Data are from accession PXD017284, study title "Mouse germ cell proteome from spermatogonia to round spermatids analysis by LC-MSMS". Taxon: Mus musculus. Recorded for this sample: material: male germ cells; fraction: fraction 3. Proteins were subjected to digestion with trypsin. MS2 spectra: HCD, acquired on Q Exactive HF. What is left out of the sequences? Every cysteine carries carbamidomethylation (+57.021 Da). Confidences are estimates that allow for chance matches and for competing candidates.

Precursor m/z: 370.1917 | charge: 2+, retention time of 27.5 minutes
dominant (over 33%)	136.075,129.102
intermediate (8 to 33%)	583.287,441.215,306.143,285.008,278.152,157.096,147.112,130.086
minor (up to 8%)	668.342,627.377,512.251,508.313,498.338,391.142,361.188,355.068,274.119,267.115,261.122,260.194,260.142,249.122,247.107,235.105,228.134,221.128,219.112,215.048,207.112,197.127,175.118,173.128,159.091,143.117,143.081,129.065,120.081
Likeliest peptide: GVAAYMK
Confidence: secure, 99%
Modified residues: none
Formula: C33H54N8O9S
Mass error: -6.2 ppm
Species: Mus musculus
Neutral mass: 738.369 Da
Residues the ladder does not order: G1-V2
What each peak is:
129.102,a2
130.086,y1-NH3
136.075,imm Y
143.081,internal AA
147.112,y1
157.096,b2
207.112,internal AY-CO
228.134,b3
235.105,internal AY
260.142,y2-H2O
261.122,y2-NH3
278.152,y2
306.143,internal AAY
361.188,precursor-H2O^2
441.215,y3
512.251,y4
583.287,y5